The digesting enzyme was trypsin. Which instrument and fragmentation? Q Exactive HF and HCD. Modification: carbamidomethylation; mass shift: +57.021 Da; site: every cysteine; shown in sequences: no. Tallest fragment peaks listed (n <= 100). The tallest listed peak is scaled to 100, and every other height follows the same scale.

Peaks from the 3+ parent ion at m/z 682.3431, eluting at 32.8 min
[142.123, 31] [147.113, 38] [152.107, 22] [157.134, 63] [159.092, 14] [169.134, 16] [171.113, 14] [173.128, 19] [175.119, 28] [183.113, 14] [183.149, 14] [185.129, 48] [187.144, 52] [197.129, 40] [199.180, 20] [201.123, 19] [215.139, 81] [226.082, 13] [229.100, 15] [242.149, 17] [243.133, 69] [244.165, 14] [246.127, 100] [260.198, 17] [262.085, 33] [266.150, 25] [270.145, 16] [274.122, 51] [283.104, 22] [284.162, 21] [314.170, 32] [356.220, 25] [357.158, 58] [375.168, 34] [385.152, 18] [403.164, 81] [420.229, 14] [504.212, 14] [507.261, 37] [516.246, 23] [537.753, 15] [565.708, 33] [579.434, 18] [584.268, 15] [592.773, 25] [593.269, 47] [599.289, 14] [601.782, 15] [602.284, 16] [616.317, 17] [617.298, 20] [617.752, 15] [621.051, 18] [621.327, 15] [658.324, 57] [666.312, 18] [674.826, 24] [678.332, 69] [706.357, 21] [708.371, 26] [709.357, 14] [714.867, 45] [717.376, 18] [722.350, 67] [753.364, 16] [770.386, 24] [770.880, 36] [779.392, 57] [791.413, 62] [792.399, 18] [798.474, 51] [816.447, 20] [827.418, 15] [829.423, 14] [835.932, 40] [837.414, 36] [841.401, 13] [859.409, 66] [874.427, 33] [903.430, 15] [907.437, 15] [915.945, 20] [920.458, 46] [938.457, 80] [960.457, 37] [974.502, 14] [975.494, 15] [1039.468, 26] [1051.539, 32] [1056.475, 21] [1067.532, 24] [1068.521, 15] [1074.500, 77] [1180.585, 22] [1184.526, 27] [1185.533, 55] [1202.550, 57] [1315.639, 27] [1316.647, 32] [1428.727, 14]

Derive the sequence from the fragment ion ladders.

At charge 3+, a precursor m/z of 682.3431 gives a neutral mass of 2044.007 Da.

y ladder, starting at 19.018 for water plus a proton, read from the C-terminus:
y1 147.113: +128.095 = K
y2 260.198: +113.085 = L/I
y3 420.229: +160.031 = C(+57.02)
y4 507.261: +87.032 = S
y6 722.350: +215.089 = a gap that could be N + T, or Q + S
y7 859.409: +137.059 = H
y8 960.457: +101.048 = T
y9 1074.500: +114.043 = N
y10 1202.550: +128.050 = Q
y11 1315.639: +113.089 = L/I
y12 1428.727: +113.088 = L/I
Gap between the last y ion and the whole peptide (MH+): 616.29 = a stretch that the mass alone does not identify

Reading the b ions from the N-terminus, with a proton (1.007) as the start:
b2 215.139: +214.132 = a gap that could be L/I + T
b3 375.168: +160.029 = C(+57.02)
b5 617.298: +242.130 = a gap that could be E + L/I, or K + N

From these steps alone: <214.132>C<242.130>LLQNTH<215.089>SCLK. Any L could be I.

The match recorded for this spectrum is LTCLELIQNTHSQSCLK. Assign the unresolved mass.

Gap 214.132 -> LT (214.132)
Gap 242.130 -> LE (242.127)
Gap 215.089 -> SQ (215.091)
Calculated mass 2044.008 Da; observed 2044.007 Da.

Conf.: secure
Peak labels:
147.113,y1
260.198,y2
420.229,y3
507.261,y4
722.350,y6
859.409,y7
960.457,y8
1074.500,y9
537.753,y9++
1202.550,y10
601.782,y10++
1315.639,y11
658.324,y11++
1428.727,y12
714.867,y12++
779.392,y13++
835.932,y14++
915.945,y15++
215.139,b2
375.168,b3
617.298,b5
841.401,y7-H2O
1185.533,y10-NH3
592.773,y10-H2O++
593.269,y10-NH3++
706.357,y12-NH3++
770.386,y13-H2O++
770.880,y13-NH3++
827.418,y14-NH3++
907.437,y15-NH3++
197.129,b2-H2O
357.158,b3-H2O
599.289,b5-H2O
187.144,a2
242.149,internal IQ
243.133,internal LE
246.127,internal CL-CO
262.085,internal TC
274.122,internal CL
356.220,internal LEL
385.152,internal CLE-H2O
403.164,internal CLE
504.212,internal TCLE
516.246,internal CLEL
602.284,y10++ isotope
1316.647,y11 isotope